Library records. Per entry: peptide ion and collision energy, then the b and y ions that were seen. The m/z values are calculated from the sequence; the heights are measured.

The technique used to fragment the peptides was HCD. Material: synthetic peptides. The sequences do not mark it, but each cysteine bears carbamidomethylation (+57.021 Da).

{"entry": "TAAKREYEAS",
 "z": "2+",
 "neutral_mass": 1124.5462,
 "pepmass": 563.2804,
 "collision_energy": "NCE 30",
 "msms": [[106.050,160,"y(1)"],[173.092,659,"b(2)"],[177.087,250,"y(2)"],[244.129,130,"b(3)"],[410.719,140,"b(7)++"],[441.719,60,"y(7)++"],[475.241,490,"b(8)++"],[477.238,490,"y(8)++"],[510.759,999,"b(9)++"],[512.757,270,"y(9)++"],[657.368,70,"b(6)"],[754.337,160,"y(6)"],[820.431,150,"b(7)"],[882.432,120,"y(7)"],[949.474,250,"b(8)"],[953.469,480,"y(8)"]]}

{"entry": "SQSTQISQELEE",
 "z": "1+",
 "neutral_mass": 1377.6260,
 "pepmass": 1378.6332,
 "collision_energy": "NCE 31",
 "msms": [[216.098,999,"b(2)"],[303.130,240,"b(3)"],[404.178,160,"b(4)"],[532.236,579,"b(5)"],[645.320,739,"b(6)"],[732.352,120,"b(7)"],[734.320,100,"y(6)"],[989.453,390,"b(9)"]]}

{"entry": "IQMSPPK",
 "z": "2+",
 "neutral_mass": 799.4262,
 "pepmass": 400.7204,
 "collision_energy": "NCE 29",
 "msms": [[147.113,50,"y(1)"],[242.150,230,"b(2)"],[244.166,140,"y(2)"],[341.218,999,"y(3)"],[344.178,30,"y(6)++"],[373.190,20,"b(3)"],[428.250,230,"y(4)"],[460.222,10,"b(4)"],[559.291,370,"y(5)"],[687.349,260,"y(6)"]]}